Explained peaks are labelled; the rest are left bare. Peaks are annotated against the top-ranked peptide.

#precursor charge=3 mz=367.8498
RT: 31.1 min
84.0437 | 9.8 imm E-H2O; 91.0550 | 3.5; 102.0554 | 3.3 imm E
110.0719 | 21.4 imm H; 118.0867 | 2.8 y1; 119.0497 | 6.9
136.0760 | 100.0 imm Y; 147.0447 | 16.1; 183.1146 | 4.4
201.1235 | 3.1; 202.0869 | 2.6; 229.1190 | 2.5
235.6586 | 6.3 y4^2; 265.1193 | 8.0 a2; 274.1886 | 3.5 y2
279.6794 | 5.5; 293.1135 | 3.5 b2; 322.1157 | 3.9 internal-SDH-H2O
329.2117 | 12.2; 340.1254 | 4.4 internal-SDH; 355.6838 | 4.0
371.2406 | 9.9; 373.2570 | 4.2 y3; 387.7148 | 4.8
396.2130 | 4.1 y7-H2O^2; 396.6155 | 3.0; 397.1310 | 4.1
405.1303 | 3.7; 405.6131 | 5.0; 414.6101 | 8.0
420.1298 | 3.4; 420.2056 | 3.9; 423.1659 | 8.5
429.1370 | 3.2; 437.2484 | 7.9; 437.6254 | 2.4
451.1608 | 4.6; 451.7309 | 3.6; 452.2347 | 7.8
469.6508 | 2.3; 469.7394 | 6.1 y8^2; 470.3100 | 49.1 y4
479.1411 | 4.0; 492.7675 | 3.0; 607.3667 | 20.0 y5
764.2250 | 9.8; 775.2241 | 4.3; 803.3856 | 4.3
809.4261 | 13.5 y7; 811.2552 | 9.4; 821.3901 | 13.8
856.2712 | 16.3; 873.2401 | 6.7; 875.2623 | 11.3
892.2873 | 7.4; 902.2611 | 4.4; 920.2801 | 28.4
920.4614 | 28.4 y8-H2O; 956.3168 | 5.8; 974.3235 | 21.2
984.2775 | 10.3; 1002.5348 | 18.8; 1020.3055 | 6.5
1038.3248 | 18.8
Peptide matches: {"YESDHPVRV": "confident"}
PTMs: none | Elemental formula: C48H72N14O16 | Precursor mass error: +2.3 ppm | Share of listed intensity explained: 45% | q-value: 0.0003 | Protein match: Nuclear pore complex protein Nup214 (NUP214, P35658) | Location: 235-243

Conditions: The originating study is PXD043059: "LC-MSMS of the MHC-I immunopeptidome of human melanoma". Species sampled: Homo sapiens. The sample: extract: MHC class I immunoprecipitated peptides. Peptides analyzed as is, no protease digest. Recorded on orbitrap.